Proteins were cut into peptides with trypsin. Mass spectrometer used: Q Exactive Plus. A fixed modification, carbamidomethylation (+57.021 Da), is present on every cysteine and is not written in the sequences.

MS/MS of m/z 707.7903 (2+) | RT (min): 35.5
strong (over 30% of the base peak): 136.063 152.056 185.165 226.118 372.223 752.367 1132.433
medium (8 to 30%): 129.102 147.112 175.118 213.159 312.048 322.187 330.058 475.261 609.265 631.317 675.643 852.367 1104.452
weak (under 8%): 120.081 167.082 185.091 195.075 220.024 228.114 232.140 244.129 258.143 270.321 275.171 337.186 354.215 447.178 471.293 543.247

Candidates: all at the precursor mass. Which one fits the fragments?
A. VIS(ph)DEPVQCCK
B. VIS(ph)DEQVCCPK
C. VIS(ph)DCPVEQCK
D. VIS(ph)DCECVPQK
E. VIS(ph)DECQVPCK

D.

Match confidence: very strong
Annotated peaks: y1-H2O = 129.102, y1 = 147.112, a2 = 185.165, b2 = 213.159, y2-NH3 = 258.143, y2 = 275.171, y3-H2O = 354.215, y3 = 372.223, y4 = 471.293, y10-H3PO4²⁺ = 609.265, y5 = 631.317, y9-H3PO4 = 1104.452